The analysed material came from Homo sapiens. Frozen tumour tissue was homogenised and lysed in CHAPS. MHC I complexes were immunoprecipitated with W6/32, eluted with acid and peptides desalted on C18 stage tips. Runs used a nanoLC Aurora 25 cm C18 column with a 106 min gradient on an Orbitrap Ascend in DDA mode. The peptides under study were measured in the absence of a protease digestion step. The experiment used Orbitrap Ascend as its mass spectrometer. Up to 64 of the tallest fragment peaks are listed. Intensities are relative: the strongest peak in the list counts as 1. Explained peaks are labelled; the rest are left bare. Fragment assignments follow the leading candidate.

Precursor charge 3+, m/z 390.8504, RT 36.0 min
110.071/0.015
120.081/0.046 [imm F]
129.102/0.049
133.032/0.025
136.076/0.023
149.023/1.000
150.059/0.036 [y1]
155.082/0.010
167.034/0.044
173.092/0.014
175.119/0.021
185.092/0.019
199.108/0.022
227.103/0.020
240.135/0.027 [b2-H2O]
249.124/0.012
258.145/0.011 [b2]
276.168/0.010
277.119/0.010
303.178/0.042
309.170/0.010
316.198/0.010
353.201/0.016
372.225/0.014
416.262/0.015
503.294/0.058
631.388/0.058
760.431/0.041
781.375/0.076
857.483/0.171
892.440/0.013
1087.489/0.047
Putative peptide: KEKEFEETM (0.90)
Mods: none
Elemental formula: C50H79N11O19S
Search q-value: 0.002
Protein match: Dynactin subunit 1 (DCTN1, Q14203)
Taxon: Homo sapiens
Observed mass: 1169.529 Da
Order taken from the database: K1-E2, K3-T8
Another precursor seems to contribute: EALPEKSLAGR (3+), giving y1 175.119, y3 303.178, y4 416.262, y5 503.294, y6 631.388, y7 760.431, y8 857.483